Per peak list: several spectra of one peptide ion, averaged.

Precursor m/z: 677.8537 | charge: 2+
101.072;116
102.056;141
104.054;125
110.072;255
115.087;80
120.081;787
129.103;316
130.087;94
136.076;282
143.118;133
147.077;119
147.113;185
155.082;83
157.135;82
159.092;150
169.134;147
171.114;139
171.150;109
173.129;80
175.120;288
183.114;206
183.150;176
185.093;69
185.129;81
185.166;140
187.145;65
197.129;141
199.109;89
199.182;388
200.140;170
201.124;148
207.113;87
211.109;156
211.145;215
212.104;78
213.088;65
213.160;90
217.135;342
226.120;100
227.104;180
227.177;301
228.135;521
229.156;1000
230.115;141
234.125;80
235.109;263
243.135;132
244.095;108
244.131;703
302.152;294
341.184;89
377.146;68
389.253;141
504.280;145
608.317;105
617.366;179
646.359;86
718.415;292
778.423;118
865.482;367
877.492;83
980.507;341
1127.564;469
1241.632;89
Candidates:
#1 LNFDFTLDITR [high]
Chemical formula: C62H95N15O19 | From protein: Uncharacterized protein YbjS (ybjS, P75821) | Residues the ladder does not order: I9-T10
Explained peaks: 120.081 immonium F, 175.120 y1, 200.140 a2, 211.109 b2-17, 228.135 b2, 377.146 int. NFD, 389.253 y3, 504.280 y4, 617.366 y5, 718.415 y6, 865.482 y7, 980.507 y8, 1241.632 y10

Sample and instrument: The sample comes from Escherichia coli. How were the ions fragmented? By HCD.